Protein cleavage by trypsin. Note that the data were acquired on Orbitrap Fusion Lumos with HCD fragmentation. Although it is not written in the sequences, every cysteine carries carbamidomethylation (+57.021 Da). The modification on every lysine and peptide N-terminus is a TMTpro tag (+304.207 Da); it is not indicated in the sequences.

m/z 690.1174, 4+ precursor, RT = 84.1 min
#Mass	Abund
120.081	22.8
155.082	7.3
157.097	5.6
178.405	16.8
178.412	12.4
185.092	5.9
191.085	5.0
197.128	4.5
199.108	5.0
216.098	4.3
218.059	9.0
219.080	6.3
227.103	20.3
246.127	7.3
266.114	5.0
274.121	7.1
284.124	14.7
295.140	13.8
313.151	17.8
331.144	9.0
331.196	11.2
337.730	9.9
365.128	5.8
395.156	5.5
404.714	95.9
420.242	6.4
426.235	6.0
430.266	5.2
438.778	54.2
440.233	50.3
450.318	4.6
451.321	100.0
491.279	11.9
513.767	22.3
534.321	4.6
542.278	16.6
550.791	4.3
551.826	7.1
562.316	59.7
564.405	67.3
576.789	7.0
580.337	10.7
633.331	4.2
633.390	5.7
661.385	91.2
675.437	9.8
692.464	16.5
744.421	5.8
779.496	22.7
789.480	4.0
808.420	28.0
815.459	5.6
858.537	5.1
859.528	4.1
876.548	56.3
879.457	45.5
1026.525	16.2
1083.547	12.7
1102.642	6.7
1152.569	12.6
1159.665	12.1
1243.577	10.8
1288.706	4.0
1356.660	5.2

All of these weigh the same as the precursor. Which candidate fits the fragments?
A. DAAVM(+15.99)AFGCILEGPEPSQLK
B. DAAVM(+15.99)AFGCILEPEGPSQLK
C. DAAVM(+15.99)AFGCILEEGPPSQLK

Answer: A
The b and y ion matches total 21 for A, 19 for B and 19 for C.

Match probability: 99%
Interpreted peaks:
  120.081 F immonium
  155.082 internal GP
  157.097 internal PS-CO
  185.092 internal PS
  191.085 internal M(+15.99)A-CO
  199.108 internal PE-CO
  216.098 internal SQ
  218.059 internal GC
  219.080 internal M(+15.99)A
  227.103 internal PE
  246.127 internal CI-CO
  266.114 internal EGP-H2O
  274.121 internal CI
  284.124 internal EGP
  295.140 internal PSQ-H2O
  313.151 internal PSQ
  331.144 internal GCI
  365.128 internal FGC
  420.242 b1
  426.235 internal PSQL
  430.266 y5-NH3²⁺
  438.778 y5²⁺
  451.321 y1
  491.279 b2
  534.321 a3
  551.826 y7²⁺
  562.316 b3
  564.405 y2
  580.337 y8²⁺
  633.390 a4
  661.385 b4
  675.437 y3-NH3
  692.464 y3
  744.421 b5-CH4SO
  779.496 y4
  808.420 b5
  815.459 b6-CH4SO
  858.537 y5-H2O
  859.528 y5-NH3
  876.548 y5
  879.457 b6
  1026.525 b7
  1083.547 b8
  1102.642 y7
  1159.665 y8
  1243.577 b9
  1288.706 y9
  1356.660 b10